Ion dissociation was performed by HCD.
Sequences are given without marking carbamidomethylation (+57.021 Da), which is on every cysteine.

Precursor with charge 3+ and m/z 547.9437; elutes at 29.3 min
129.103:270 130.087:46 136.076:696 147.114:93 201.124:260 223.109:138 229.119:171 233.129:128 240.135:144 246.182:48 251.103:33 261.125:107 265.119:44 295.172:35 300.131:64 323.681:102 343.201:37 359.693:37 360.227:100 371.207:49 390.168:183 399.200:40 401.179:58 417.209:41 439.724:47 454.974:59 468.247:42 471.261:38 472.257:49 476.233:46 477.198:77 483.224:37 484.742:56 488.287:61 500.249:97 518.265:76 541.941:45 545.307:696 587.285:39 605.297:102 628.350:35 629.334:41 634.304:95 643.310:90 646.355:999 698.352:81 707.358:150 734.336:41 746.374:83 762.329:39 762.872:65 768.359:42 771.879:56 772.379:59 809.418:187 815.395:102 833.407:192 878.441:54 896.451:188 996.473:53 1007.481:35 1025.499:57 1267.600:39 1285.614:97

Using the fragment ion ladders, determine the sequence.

The neutral mass of the precursor (m/z 547.9437, 3+) is 1640.809 Da.

y series, C-terminal end first, starting from the mass of water plus a proton (19.018):
y1 147.114: +128.096 = K
y2 246.182: +99.068 = V
y3 360.227: +114.045 = N
y4 488.287: +128.060 = Q
y5 545.307: +57.020 = G
y6 646.355: +101.048 = T
y7 809.418: +163.063 = Y
y8 896.451: +87.033 = S
y9 1025.499: +129.048 = E
y11 1285.614: +260.115 = tentatively L/I + M(+15.99), or P + Y, order unknown
From the final y ion to the full peptide (MH+): 356.20 = unidentified residues

Reading the b ions from the N-terminus, with a proton (1.007) as the start:
b2 229.119: +228.112 = tentatively D + L/I, or E + V, or M + P, order unknown
b 746.374: +517.255 = unidentified residues
b 833.407: +87.033 = S
b 996.473: +163.066 = Y

From b 229.119, y 1285.614 and the neutral mass: 128.09 = K

So far the sequence reads <228.112>K<260.115>ESYTGQNVK, with masses in place of the unread parts.

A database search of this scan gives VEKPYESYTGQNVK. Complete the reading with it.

- VE: calculated 228.111, observed 228.112
- PY: calculated 260.116, observed 260.115
Calculated mass 1640.805 Da; observed 1640.809 Da.

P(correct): 99%
Fragment assignments: y1-H2O = 129.103, y1-NH3 = 130.087, immonium Y = 136.076, y1 = 147.114, a2 = 201.124, int(SY-CO) = 223.109, b2 = 229.119, int(PY-CO) = 233.129, y2 = 246.182, int(SY) = 251.103, int(PY) = 261.125, int(YT) = 265.119, int(GQN) = 300.131, y6++ = 323.681, y3-NH3 = 343.201, y3 = 360.227, int(PYE) = 390.168, int(GQNV) = 399.200, int(TGQN) = 401.179, b7++ = 417.209, y8-H2O++ = 439.724, y4-NH3 = 471.261, int(PYES) = 477.198, y4 = 488.287, int(EKPY) = 518.265, prec-H2O+++ = 541.941, y5 = 545.307, y6-H2O = 628.350, y6-NH3 = 629.334, y11-H2O++ = 634.304, y11++ = 643.310, y6 = 646.355, y12-H2O++ = 698.352, y12++ = 707.358, b6 = 746.374, y13-H2O++ = 762.872, y13++ = 771.879, y13++ isotope = 772.379, y7 = 809.418, b7-H2O = 815.395, b7 = 833.407, y8-H2O = 878.441, y8 = 896.451, b8 = 996.473, y9-H2O = 1007.481, y9 = 1025.499, y11-H2O = 1267.600, y11 = 1285.614